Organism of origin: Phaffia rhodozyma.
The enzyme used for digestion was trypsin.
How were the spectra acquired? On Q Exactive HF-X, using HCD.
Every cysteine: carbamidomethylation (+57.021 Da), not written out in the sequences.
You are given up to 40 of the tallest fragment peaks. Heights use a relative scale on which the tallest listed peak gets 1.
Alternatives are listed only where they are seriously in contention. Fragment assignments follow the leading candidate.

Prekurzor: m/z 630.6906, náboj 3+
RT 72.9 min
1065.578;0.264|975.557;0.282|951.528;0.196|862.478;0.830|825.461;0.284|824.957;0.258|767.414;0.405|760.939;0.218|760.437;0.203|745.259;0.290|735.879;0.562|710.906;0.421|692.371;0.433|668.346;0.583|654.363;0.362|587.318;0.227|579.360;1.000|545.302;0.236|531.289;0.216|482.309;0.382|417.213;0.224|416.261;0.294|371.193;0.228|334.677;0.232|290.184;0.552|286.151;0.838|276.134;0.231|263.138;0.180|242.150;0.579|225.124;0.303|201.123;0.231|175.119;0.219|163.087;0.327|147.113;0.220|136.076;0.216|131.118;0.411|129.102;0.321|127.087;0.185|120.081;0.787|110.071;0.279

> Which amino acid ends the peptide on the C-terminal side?
R, that is, arginine.

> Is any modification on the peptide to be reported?
Modified: yes (a diglycine remnant of ubiquitin on K6).

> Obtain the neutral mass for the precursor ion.
It comes to 1889.050 Da, via (m/z − 1.00728) × 3.

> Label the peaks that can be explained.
[(110.071, "immonium H"), (175.119, "y1"), (225.124, "b2-NH3"), (242.150, "b2"), (334.677, "y6²⁺"), (371.193, "b3"), (416.261, "y4"), (531.289, "y5"), (654.363, "y11²⁺"), (668.346, "y6"), (710.906, "y12²⁺"), (760.437, "y13²⁺"), (760.939, "y13²⁺ M+1"), (767.414, "y7"), (824.957, "y14²⁺"), (825.461, "y14²⁺ M+1"), (951.528, "y9"), (1065.578, "y10")]

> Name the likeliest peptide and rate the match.
LQEVLK(+114.04)NALVHDGLAR
Reliability: very strong, 99%

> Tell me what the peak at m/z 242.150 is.
At m/z 242.150: b2, corresponding to the first 2 residues (LQ), charge 1+.

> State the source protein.
40S ribosomal protein S12 (A0A0F7SMC9), residues 34 to 49.

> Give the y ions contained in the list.
y1, y4, y5, y6, y7, y9, y10, y11, y12, y13 and y14.

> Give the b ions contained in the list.
b2 and b3.